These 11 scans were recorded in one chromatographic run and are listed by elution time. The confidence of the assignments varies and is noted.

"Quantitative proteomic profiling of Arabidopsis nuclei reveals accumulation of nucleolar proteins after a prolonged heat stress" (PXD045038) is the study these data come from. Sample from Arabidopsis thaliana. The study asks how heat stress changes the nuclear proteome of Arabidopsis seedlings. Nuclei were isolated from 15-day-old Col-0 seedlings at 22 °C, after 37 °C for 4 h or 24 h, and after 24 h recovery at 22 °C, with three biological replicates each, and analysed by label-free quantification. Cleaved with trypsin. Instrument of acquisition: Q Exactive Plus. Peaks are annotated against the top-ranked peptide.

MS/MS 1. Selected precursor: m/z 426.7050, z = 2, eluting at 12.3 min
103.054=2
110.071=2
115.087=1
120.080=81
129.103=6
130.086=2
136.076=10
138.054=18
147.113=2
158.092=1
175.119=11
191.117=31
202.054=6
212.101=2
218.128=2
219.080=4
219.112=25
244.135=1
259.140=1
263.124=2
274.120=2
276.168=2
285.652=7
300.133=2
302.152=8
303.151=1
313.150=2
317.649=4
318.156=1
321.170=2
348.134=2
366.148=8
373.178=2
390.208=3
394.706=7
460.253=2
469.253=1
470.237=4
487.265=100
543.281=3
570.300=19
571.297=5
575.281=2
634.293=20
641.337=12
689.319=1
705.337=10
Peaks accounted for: 487.27 y4; 120.08 F immonium; 191.12 a2; 219.11 b2; 634.29 y5; 570.30 y5-CH4SO; 641.34 y6-CH4SO; 175.12 y1; 705.34 y6; 302.15 b3-CH4SO; 366.15 b3; 285.65 y5-CH4SO++; 394.71 precursor-CH4SO++; 470.24 y4-NH3; 219.08 internal AM[+15.9949]; 317.65 y5++; 390.21 y3; 276.17 y2; 373.18 y3-NH3; 348.13 b3-H2O; 313.15 internal PNT; 469.25 y4-H2O; 244.14 y4++; 259.14 y2-NH3; 158.09 y1-NH3
Possible sequences:
* FAM[+15.9949]PNTR, probability 99%
Precursor neutral mass: 851.395 Da; Residues whose order the peaks leave open: none

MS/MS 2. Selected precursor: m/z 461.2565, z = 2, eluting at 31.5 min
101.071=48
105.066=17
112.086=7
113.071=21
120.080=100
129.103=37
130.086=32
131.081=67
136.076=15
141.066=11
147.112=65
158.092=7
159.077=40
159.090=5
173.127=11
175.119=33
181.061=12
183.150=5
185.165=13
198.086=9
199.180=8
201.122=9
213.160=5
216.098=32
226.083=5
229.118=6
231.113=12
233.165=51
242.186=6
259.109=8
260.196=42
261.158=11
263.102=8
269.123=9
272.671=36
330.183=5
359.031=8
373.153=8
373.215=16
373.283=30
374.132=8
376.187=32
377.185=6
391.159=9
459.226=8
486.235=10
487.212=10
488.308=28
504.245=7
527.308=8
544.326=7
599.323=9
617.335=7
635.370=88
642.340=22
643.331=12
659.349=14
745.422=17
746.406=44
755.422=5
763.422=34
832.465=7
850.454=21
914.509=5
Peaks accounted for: 120.08 F immonium; 635.37 y5; 131.08 a2; 147.11 y1; 101.07 Q immonium; 746.41 y6-NH3; 260.20 y2; 159.08 b2; 129.10 y1-H2O; 763.42 y6; 376.19 internal FDL; 216.10 internal SQ; 130.09 y1-NH3; 373.28 y3; 488.31 y4; 850.45 y7; 745.42 y6-H2O; 373.22 y6-H2O++; 141.07 b2-H2O; 391.16 internal QFD; 201.12 internal DL-CO; 269.12 b3-H2O; 198.09 internal SQ-H2O; 263.10 internal FD; 832.47 y7-H2O; 504.25 internal QFDL; 229.12 internal DL; 242.19 y2-H2O
Possible sequences:
* ASQFDLLK, probability 99%
Precursor neutral mass: 920.498 Da; Residues whose order the peaks leave open: none

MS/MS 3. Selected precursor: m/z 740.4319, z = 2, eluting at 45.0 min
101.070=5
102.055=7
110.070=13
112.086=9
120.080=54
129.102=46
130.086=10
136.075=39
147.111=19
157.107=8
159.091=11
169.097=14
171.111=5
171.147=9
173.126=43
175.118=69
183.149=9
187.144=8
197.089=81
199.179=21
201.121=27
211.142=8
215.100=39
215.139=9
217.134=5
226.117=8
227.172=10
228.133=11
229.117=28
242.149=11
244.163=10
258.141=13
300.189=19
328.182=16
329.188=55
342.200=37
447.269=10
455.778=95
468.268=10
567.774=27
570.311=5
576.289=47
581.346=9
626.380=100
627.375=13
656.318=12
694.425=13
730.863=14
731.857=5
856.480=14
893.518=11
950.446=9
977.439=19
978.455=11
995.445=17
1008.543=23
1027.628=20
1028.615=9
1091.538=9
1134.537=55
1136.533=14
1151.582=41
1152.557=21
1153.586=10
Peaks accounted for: 626.38 y11++; 455.78 y8++; 175.12 y1; 329.19 y3; 342.20 b3; 229.12 b2; 201.12 a2; 1008.54 y9-NH3; 694.43 y6-NH3; 893.52 y8-NH3; 468.27 y4-NH3; 447.27 y8-NH3++; 112.09 R-NH3 immonium; 581.35 y5-NH3; 157.11 y1-H2O; 101.07 Q immonium; 570.31 b5
Possible sequences:
* IDILDQALLRPGR, probability 90%
Precursor neutral mass: 1478.849 Da; Residues whose order the peaks leave open: I1-D2, L4-D5, Q6-R10, P11-G12

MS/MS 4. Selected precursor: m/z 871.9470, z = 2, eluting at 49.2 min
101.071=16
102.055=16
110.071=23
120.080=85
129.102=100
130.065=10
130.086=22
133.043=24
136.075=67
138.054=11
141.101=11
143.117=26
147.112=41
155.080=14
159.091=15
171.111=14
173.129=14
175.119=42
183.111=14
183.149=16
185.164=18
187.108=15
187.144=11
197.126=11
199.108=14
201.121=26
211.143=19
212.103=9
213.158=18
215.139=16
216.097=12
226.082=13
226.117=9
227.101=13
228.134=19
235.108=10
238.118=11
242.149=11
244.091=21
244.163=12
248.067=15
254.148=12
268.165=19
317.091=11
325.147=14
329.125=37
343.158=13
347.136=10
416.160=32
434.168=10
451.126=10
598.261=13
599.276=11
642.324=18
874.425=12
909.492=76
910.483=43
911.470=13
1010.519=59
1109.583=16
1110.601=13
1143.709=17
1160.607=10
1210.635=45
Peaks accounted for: 129.10 y1-H2O; 120.08 F immonium; 909.49 y8; 1010.52 y9; 1210.64 y11; 147.11 y1; 329.13 b3-H2O; 416.16 b4-H2O; 133.04 C(cam) immonium; 130.09 y1-NH3; 268.17 internal PGI; 642.32 y5; 1109.58 y10; 187.11 b2; 434.17 b4; 347.14 b3
Possible sequences:
* VSC[+57.0215]SVTVTPGISNFFK, probability 99%
Precursor neutral mass: 1741.879 Da; Residues whose order the peaks leave open: V1-S2, P9-I11, S12-F15

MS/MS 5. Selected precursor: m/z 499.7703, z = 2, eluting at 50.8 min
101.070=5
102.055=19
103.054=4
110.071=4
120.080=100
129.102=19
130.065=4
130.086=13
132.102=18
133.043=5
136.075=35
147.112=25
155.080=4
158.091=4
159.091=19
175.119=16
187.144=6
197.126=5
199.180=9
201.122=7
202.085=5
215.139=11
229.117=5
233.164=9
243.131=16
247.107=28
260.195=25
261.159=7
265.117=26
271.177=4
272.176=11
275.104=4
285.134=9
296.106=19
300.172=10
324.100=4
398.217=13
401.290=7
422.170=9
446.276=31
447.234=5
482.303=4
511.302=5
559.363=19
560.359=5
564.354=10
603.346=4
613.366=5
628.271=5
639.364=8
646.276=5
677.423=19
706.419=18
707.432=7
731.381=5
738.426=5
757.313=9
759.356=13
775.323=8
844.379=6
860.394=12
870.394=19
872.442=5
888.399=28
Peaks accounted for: 120.08 F immonium; 136.08 Y immonium; 446.28 y3; 265.12 a2; 260.20 y2; 147.11 y1; 102.06 a1; 559.36 y4; 159.09 W immonium; 129.10 y1-H2O; 706.42 y5; 130.09 y1-NH3; 233.16 internal FL-CO; 422.17 b3-H2O; 261.16 internal FL; 447.23 internal FLW; 275.10 b2-H2O
Possible sequences:
* EYFLWLK, probability 98%
Precursor neutral mass: 997.526 Da; Residues whose order the peaks leave open: E1-Y2

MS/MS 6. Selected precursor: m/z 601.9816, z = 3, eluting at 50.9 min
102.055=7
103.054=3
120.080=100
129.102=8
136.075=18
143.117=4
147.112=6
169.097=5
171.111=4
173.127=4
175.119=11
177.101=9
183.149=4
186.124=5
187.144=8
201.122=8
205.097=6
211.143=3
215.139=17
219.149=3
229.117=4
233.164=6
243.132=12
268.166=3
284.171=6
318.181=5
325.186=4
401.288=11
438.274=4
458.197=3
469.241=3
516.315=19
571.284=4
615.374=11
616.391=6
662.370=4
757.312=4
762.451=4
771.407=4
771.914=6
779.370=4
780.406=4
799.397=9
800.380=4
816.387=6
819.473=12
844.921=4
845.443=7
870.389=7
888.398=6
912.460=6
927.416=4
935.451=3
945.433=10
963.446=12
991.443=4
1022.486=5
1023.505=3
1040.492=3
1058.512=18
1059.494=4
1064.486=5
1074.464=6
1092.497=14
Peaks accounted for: 120.08 F immonium; 799.40 y7; 129.10 y1-H2O; 201.12 b2; 102.06 E immonium; 147.11 y1; 912.46 y8; 284.17 y2; 173.13 a2; 779.37 b7
Possible sequences:
* LSM[+15.9949]GLNFLLSAELDHK, probability 90%
Precursor neutral mass: 1802.923 Da; Residues whose order the peaks leave open: L1-S2, M3-F7, S10-D14

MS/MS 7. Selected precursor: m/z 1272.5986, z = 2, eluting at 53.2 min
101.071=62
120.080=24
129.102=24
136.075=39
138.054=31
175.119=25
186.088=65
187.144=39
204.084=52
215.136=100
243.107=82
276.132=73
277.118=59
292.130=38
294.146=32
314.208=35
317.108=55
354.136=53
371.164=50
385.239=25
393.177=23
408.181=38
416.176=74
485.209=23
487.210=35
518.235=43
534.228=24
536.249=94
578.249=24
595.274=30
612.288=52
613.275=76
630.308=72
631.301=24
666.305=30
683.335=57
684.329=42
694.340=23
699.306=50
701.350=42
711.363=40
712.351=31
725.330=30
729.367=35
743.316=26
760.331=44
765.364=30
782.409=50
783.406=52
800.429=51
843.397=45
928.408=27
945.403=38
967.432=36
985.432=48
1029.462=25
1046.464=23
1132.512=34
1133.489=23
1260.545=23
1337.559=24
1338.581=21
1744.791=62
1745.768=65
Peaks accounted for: 215.14 b2; 536.25 y5; 243.11 internal QGG; 613.28 b6-NH3; 416.18 internal VSND; 276.13 y2-H2O; 630.31 b6; 186.09 internal GQ; 101.07 Q immonium; 1744.79 y15; 277.12 y2-NH3; 317.11 internal SND; 612.29 b6-H2O; 800.43 b8; 371.16 internal QGGQ; 782.41 b8-H2O; 699.31 y6; 985.43 y9; 711.36 b7-H2O; 187.14 a2; 136.08 Y immonium; 408.18 y4; 292.13 internal YQ; 967.43 y9-H2O; 314.21 b3; 729.37 b7; 1132.51 y10; 294.15 y2; 712.35 b7-NH3; 928.41 y8; 120.08 F immonium; 485.21 internal PSNW; 393.18 internal QTY; 1260.55 y11
Possible sequences:
* TLVSNDVAPSNWQFGQTYQGGQF, probability 99%
Source protein: Expansin-A8 (EXPA8, O22874); Precursor neutral mass: 2543.183 Da; Residues whose order the peaks leave open: T1-L2, S4-D6, P9-W12, Q16-T17, Q22-F23

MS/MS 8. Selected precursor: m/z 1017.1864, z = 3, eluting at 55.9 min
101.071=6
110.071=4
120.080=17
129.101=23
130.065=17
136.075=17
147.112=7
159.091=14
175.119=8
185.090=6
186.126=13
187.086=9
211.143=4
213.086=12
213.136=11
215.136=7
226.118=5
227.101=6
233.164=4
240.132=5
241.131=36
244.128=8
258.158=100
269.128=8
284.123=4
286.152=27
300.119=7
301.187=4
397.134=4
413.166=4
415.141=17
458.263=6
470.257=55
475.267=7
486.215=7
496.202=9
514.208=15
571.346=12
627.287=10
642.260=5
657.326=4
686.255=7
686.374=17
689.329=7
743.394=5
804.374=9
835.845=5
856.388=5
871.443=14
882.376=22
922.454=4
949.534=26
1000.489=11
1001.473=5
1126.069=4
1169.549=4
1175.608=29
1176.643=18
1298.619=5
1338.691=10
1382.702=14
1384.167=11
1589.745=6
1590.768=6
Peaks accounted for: 258.16 a2; 470.26 y4; 1175.61 y11; 286.15 b2; 949.53 y9; 129.10 y1-H2O; 130.07 y2-NH3++; 136.08 Y immonium; 415.14 internal PDSD; 514.21 internal PDSDV; 1382.70 y25++; 159.09 W immonium; 1338.69 y12; 300.12 internal PDS; 147.11 y1; 475.27 y9++; 101.07 Q immonium; 1126.07 y20++
Possible sequences:
* WVPDSDVITQALEEKYPEPPLATPPEK, probability 60%
Precursor neutral mass: 3048.537 Da

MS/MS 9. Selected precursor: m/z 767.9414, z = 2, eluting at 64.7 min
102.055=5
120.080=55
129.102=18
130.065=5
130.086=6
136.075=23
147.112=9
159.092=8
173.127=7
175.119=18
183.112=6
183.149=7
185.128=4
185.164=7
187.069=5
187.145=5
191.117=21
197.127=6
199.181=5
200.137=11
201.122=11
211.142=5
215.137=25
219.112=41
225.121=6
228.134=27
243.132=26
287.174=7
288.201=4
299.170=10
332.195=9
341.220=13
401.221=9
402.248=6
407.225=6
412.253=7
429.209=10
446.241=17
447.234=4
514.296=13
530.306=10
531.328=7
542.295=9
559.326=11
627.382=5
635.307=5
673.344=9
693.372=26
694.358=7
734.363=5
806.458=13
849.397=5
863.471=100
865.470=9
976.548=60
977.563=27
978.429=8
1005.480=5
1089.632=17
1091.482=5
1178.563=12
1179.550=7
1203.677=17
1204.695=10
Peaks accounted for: 863.47 y7; 976.55 y8; 120.08 F immonium; 219.11 b2; 228.13 internal LN; 693.37 y5; 136.08 Y immonium; 191.12 a2; 175.12 y1; 1203.68 y10; 446.24 b4; 1089.63 y9; 341.22 internal LNL; 806.46 y6; 559.33 b5; 200.14 internal LN-CO; 429.21 b4-NH3; 530.31 y4; 299.17 internal ALN; 332.20 b3; 542.30 b5-NH3; 531.33 a5; 412.25 internal ALNL; 402.25 y3; 185.13 internal AL; 288.20 y2
Possible sequences:
* FALNLLGLYQNIR, probability 99%
Precursor neutral mass: 1533.868 Da; Residues whose order the peaks leave open: F1-A2

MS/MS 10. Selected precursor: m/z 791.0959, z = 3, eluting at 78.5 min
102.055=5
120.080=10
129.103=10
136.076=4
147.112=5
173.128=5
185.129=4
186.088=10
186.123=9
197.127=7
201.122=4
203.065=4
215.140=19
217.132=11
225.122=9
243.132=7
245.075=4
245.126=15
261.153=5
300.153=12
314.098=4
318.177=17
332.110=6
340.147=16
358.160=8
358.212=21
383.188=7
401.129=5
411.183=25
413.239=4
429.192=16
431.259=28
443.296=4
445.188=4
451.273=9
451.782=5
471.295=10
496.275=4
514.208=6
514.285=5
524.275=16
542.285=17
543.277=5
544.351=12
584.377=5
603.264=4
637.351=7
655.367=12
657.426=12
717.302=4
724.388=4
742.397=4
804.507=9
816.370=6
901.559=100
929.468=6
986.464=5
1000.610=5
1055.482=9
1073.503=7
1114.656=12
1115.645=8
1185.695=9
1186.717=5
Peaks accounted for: 901.56 y8; 431.26 y4; 411.18 b4-H2O; 358.21 internal PFL; 215.14 a2; 318.18 y3; 542.29 b5; 524.28 b5-H2O; 429.19 b4; 340.15 b3-H2O; 245.13 internal PF; 657.43 y6; 1114.66 y10; 655.37 b6; 544.35 y5; 300.15 internal LDA; 217.13 internal PF-CO; 471.30 internal PFLI; 120.08 F immonium; 186.09 internal AN; 129.10 y1-H2O; 225.12 b2-H2O; 451.27 y8++; 1185.70 y11; 804.51 y7; 1055.48 b10-H2O; 358.16 b3; 637.35 b6-H2O; 243.13 b2; 197.13 internal VP; 1073.50 b10; 332.11 internal SDE; 514.29 a5; 1000.61 y9; 147.11 y1; 173.13 internal LS-CO; 102.06 a1; 584.38 internal PFLIL; 261.15 y2; 986.46 b9; 201.12 internal LS; 203.07 internal SD; 314.10 internal SDE-H2O; 185.13 internal AL; 413.24 internal LDAL; 724.39 b7-H2O; 245.08 internal DE; 742.40 b7
Possible sequences:
* ELDALLSDESLANVPFLILGNK, probability 99%
Source protein: small monomeric GTPase (At3g62560, A0A384KBH8); Precursor neutral mass: 2370.266 Da; Residues whose order the peaks leave open: E1-L2, D8-E9

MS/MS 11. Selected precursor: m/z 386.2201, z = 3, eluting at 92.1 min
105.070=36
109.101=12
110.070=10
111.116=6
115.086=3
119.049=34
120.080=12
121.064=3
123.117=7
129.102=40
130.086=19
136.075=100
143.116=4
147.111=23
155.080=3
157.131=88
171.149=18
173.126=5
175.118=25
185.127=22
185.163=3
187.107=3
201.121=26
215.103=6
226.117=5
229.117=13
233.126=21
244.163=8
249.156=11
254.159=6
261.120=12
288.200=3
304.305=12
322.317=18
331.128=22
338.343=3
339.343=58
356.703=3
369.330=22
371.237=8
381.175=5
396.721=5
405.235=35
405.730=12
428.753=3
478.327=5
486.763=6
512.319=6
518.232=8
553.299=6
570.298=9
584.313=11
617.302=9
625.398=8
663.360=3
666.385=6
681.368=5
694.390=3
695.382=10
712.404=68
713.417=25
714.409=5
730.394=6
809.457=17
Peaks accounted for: 136.08 Y immonium; 157.13 a2; 712.40 y6; 129.10 y1-H2O; 405.24 y7++; 147.11 y1; 185.13 b2; 233.13 internal YP-CO; 130.09 y1-NH3; 809.46 y7; 261.12 internal YP; 695.38 y6-NH3; 486.76 y8++; 254.16 internal PR; 396.72 y7-NH3++; 681.37 b6-NH3; 694.39 y6-H2O; 356.70 y6++
Possible sequences:
* ALYPPRPTNK, probability 90%
Precursor neutral mass: 1155.638 Da; Residues whose order the peaks leave open: A1-L2, P5-N9